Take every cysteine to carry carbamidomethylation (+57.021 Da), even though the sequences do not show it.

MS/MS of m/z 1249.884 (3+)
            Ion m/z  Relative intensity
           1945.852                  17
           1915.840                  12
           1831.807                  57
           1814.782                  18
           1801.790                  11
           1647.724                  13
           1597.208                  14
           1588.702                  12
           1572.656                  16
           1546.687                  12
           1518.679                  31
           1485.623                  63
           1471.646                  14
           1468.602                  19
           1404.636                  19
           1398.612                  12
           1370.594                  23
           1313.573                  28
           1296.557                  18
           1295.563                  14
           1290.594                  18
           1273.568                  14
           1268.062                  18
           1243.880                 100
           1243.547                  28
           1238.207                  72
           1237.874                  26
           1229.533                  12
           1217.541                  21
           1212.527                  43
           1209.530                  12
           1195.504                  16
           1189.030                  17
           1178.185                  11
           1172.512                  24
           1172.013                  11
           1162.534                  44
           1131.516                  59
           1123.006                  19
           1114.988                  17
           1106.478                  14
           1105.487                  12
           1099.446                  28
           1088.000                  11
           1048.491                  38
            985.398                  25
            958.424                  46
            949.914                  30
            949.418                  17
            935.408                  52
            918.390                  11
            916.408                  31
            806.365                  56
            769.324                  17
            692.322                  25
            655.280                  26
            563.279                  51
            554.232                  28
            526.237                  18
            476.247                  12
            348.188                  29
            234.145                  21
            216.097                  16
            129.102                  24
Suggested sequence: NTSNHTNSENLTGN(+0.98)STKNPSENNQNLENESQNSK picked at isotope +1 (almost certain, 99%)
PTMs: deamidation on N14 | Formula: C145H232N50O67 | Monoisotopic mass: 3745.6284 Da | Matched intensity: 89% | Bond coverage: 26 of 33
Ions assigned:
y2: 234.145
y3: 348.188
y4: 476.247
y5: 563.279
y6: 692.322
y7: 806.365
y8: 935.408
y9: 1048.491
y10: 1162.534
y11: 1290.594
y12: 1404.636
y13: 1518.679
y14: 1647.724
y16: 1831.807
y16++: 916.408
y17: 1945.852
y19++: 1088.000
y20++: 1131.516
y21++: 1189.030
y22++: 1217.541
y23++: 1268.062
y28++: 1546.687
y29++: 1597.208
b2: 216.097
b5: 554.232
b6: 655.280
b7: 769.324
b9: 985.398
b10: 1099.446
b11: 1212.527
b12: 1313.573
b13: 1370.594
b14: 1485.623
b15: 1572.656
b17: 1801.790
b18: 1915.840
b18++: 958.424
b21++: 1114.988
b22++: 1172.013
y1-H2O: 129.102
y11-NH3: 1273.568
y16-NH3: 1814.782
y20-NH3++: 1123.006
y29-NH3++: 1588.702
b11-NH3: 1195.504
b12-H2O: 1295.563
b12-NH3: 1296.557
b14-NH3: 1468.602
b18-H2O++: 949.418
b18-NH3++: 949.914
b21-NH3++: 1106.478
a5: 526.237
parent-H2O+++: 1243.547
parent-NH3+++: 1243.880
b22++ isotope: 1172.512

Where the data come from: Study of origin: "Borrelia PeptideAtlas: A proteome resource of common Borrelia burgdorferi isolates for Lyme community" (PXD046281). Organism: Borreliella burgdorferi. Conditions of this sample: run type: fraction series; strain: B31-5A4; extract: total proteome, high pH reversed-phase fractionation; fraction: fraction 6.